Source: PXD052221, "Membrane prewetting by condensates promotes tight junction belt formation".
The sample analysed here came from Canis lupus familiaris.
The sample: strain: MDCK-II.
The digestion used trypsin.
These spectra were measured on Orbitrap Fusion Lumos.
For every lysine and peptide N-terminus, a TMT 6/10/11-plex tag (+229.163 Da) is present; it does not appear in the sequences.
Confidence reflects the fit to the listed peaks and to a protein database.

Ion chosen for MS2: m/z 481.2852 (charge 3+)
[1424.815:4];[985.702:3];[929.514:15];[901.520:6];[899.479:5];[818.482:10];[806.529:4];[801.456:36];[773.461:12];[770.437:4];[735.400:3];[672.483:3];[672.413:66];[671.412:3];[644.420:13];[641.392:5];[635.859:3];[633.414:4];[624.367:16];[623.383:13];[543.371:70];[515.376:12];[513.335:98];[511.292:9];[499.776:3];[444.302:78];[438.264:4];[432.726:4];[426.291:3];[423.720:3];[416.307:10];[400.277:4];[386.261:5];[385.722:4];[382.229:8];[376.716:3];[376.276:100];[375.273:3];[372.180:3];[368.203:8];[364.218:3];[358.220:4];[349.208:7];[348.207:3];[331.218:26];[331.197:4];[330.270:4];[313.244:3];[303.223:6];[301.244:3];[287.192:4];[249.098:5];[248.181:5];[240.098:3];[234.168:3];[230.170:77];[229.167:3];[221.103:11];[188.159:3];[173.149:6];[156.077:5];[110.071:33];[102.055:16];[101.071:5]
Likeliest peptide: TLVEEQHK
Assignment confidence: 99%
Modified residues: only the fixed ones; Calculated mass: 1440.8342 Da; Precursor error: -0.3 ppm; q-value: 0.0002; Observed mass: 1440.834 Da
Fragment matches:
imm(Q): 101.071
imm(E): 102.055
imm(H): 110.071
intact tag: 230.170
a1: 303.223
b1: 331.218
y1: 376.276
y4-H2O(2+): 376.716
y4(2+): 385.722
a2: 416.307
b2-H2O: 426.291
b2: 444.302
y6(2+): 499.776
y2: 513.335
a3: 515.376
b3: 543.371
y3-H2O: 623.383
y3-NH3: 624.367
y3: 641.392
a4: 644.420
b4: 672.413
y4: 770.437
a5: 773.461
b5: 801.456
y5: 899.479
a6: 901.520
b6: 929.514